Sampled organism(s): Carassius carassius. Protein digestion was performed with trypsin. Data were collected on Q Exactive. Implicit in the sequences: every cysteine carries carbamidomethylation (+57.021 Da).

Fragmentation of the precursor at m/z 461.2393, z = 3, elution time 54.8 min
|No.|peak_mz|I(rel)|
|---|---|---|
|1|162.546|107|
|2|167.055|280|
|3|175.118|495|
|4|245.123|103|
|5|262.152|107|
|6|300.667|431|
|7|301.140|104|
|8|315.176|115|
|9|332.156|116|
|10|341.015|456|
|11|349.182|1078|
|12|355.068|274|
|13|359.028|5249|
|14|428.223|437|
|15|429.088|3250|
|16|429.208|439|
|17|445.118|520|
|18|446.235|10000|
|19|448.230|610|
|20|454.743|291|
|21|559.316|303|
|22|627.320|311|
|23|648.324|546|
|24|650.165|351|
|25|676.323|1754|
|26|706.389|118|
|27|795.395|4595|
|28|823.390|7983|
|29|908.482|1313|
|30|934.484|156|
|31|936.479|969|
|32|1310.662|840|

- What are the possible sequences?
  AGYRPMFIPSSR
Probability correct: 0.99

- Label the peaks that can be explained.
  y1 (175.118), y2-NH3 (245.123), y2 (262.152), y3-NH3 (332.156), y3 (349.182), y4-H2O (428.223), y4-NH3 (429.208), y4 (446.235), b4 (448.230), y5 (559.316), y10 2+ (627.320), a6 (648.324), b6 (676.323), y6 (706.389), a7 (795.395), b7 (823.390), a8 (908.482), y8 (934.484), b8 (936.479), y11 (1310.662)